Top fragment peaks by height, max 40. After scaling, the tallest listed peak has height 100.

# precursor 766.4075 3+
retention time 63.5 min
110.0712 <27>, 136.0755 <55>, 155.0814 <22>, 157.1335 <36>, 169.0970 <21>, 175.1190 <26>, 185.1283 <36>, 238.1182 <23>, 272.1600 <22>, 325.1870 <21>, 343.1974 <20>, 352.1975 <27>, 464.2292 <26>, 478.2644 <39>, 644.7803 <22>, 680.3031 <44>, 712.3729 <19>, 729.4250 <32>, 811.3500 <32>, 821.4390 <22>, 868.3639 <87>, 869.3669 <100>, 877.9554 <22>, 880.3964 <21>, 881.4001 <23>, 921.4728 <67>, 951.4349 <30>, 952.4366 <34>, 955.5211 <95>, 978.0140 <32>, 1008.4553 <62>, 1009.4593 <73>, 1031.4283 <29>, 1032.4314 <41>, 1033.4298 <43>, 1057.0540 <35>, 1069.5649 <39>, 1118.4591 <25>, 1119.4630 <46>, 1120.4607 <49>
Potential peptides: {"LASALSNASGKEVNPEAIQLER": "90%"}
Mods: none; Elemental formula: C97H165N29O35; Calculated mass: 2296.2023 Da; Mass error: -0.7 ppm; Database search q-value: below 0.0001
Fragment annotation: [(157.1335, "a2"), (175.1190, "y1"), (185.1283, "b2"), (272.1600, "b3"), (325.1870, "b4-H2O"), (343.1974, "b4"), (478.2644, "y8²⁺"), (729.4250, "y6"), (877.9554, "y16²⁺"), (921.4728, "y17²⁺"), (955.5211, "y8"), (978.0140, "y18²⁺"), (1057.0540, "y20²⁺"), (1069.5649, "y9")]
Likely also present: TLHPDNMAAGPASYGMTDTMGR (3+), giving b3 352.1975, y4 464.2292, y6 680.3031, y8 868.3639, b8 880.3964, b9 951.4349, b10 1008.4553, y9 1031.4283, y10 1118.4591

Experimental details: Digestion of the proteins employed trypsin. Instrument = Orbitrap Exploris 480; fragmentation = HCD.